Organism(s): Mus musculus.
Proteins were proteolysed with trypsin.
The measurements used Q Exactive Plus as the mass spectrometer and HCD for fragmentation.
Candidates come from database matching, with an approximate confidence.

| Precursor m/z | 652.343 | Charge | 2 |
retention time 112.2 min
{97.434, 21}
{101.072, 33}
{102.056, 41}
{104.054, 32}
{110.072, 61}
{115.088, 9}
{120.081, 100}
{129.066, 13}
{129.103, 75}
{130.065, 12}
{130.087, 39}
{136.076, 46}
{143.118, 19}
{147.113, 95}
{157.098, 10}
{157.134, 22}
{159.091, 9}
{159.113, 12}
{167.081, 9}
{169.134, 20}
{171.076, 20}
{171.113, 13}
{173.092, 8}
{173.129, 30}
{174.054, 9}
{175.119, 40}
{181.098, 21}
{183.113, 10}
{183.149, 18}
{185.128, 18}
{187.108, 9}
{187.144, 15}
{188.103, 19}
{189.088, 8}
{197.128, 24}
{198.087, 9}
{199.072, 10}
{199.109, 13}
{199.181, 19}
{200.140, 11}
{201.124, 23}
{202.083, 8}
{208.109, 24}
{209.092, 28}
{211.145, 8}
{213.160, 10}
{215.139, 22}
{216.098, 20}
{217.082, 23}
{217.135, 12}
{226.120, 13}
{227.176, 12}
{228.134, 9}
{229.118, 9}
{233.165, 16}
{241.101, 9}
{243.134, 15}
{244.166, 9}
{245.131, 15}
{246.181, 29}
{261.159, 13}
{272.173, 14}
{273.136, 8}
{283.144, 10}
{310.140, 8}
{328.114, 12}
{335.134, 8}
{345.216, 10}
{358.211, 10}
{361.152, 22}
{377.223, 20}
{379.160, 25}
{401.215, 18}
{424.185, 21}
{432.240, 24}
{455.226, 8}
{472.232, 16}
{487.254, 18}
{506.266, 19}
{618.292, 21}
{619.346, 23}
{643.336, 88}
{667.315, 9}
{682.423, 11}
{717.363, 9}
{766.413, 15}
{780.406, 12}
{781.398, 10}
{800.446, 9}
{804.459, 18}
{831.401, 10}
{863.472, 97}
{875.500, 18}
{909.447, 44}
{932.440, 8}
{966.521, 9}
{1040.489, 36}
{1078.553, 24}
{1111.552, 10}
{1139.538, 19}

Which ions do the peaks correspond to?
| m/z | ion |
|---|---|
| 147.113 | y1 +K |
| 246.181 | y2 +V |
| 377.223 | y3 +M |
| 506.266 | y4 +E |
| 619.346 | y5 +L |
| 766.413 | y6 +F |
| 863.472 | y7 +P |
| 432.240 | y7++ |
| 1078.553 | y9 +TN |
| 226.120 | b2 +QP |
| 129.103 | y1-H2O |
| 130.087 | y1-NH3 |
| 208.109 | b2-H2O |
| 209.092 | b2-NH3 |
| 310.140 | b3-NH3 |
| 424.185 | b4-NH3 |
| 667.315 | b6-H2O |
| 780.406 | b7-H2O |
| 781.398 | b7-NH3 |
| 909.447 | b8-H2O |
| 1040.489 | b9-H2O |
| 101.072 | a1 |
| 643.336 | prec-H2O++ |
| 171.113 | PT-CO internal |
| 181.098 | PT-H2O internal |
| 188.103 | TN-CO internal |
| 198.087 | TN-H2O internal |
| 199.109 | PT internal |
| 215.139 | LE-CO internal |
| 216.098 | TN internal |
| 217.135 | PF-CO internal |
| 233.165 | FL-CO internal |
| 243.134 | LE internal |
| 245.131 | PF internal |
| 261.159 | FL internal |
| 358.211 | PFL internal |
| 487.254 | PFLE internal |
| 717.363 | PFLEMV internal |
| 102.056 | imm(E) |
| 104.054 | imm(M) |
| 120.081 | imm(F) |

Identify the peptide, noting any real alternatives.
QPTNPFLEMVK 99%

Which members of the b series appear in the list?
b2.

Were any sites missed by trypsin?
There are none.

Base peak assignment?
m/z 120.081 is identified as imm(F), representing the immonium ion of phenylalanine.

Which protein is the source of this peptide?
Sister chromatid cohesion protein PDS5 homolog A (Pds5a, Q6A026), residues 601 to 611.